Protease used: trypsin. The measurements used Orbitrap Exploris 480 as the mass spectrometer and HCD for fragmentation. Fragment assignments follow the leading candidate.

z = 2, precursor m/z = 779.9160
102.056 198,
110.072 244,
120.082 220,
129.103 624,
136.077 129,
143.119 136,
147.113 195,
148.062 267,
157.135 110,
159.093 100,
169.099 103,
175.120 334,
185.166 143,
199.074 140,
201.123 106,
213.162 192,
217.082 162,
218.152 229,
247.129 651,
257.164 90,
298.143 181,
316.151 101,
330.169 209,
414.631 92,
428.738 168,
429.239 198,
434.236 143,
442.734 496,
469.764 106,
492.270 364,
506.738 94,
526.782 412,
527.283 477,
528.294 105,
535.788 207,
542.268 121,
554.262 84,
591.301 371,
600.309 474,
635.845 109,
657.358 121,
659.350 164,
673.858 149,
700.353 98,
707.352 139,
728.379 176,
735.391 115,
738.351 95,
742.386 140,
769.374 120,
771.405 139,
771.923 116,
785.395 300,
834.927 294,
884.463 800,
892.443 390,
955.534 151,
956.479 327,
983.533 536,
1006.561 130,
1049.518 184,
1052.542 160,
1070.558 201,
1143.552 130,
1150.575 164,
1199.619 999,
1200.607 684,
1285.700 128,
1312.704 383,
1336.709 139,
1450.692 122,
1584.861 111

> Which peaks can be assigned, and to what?
102.056 -> a1 | 148.062 -> y1 | 185.166 -> IV-CO internal | 199.074 -> SE-H2O internal | 201.123 -> TV internal | 213.162 -> IV internal | 217.082 -> SE internal | 247.129 -> y2 | 298.143 -> VSE-H2O internal | 316.151 -> VSE internal | 330.169 -> SEI internal | 429.239 -> VSEI internal | 442.734 -> b10++ | 492.270 -> b11++ | 526.782 -> b12-H2O++ | 527.283 -> b12-NH3++ | 535.788 -> b12++ | 591.301 -> b13-H2O++ | 600.309 -> b6 | 657.358 -> y6-H2O | 728.379 -> b8 | 771.405 -> precursor-NH3++ | 785.395 -> b9 | 884.463 -> b10 | 955.534 -> a11 | 983.533 -> b11 | 1052.542 -> b12-H2O | 1070.558 -> b12 | 1199.619 -> b13 | 1312.704 -> b14

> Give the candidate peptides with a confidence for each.
EGGRTVGAGVVSEIVE
P(correct): 98%
Next best: none

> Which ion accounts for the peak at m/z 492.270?
m/z 492.270 = b11++; the first 11 residues (EGGRTVGAGVV), charge 2+.

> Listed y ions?
y1 and y2.